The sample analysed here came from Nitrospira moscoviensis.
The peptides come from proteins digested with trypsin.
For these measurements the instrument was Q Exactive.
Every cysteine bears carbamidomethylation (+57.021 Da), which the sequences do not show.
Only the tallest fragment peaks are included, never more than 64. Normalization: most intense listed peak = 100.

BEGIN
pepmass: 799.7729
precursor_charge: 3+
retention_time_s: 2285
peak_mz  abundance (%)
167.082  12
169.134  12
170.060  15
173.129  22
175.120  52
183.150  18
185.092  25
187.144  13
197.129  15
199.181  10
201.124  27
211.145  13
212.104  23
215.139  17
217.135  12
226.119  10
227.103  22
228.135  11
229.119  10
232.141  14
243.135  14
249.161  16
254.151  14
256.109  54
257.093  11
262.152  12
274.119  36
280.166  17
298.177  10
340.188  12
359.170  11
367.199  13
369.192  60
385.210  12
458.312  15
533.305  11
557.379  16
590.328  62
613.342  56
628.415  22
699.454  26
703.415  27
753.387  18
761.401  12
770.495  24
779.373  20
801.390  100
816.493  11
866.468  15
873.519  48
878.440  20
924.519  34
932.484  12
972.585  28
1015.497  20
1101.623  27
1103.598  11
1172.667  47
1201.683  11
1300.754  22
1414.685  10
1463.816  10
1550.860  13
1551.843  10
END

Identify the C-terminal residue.
The residue is arginine (R).

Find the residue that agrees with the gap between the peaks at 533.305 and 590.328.
The spacing of 57.023 matches glycine (G), whose residue mass is 57.021.

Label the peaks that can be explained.
175.120,y1+
232.141,y2+
256.109,b2-H2O+
274.119,b2+
280.166,int. PSI-H2O
298.177,int. PSI
369.192,b3-H2O+
385.210,int. PSIS
533.305,y5+
590.328,y6+
703.415,y7+
816.493,y8+
873.519,y9+
924.519,y18++
972.585,y10+
1101.623,y11+
1172.667,y12+
1300.754,y13+
1463.816,y14+
1550.860,y15+

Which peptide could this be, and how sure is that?
WSLYPSISYKAEVGLIGTLSGR - 90%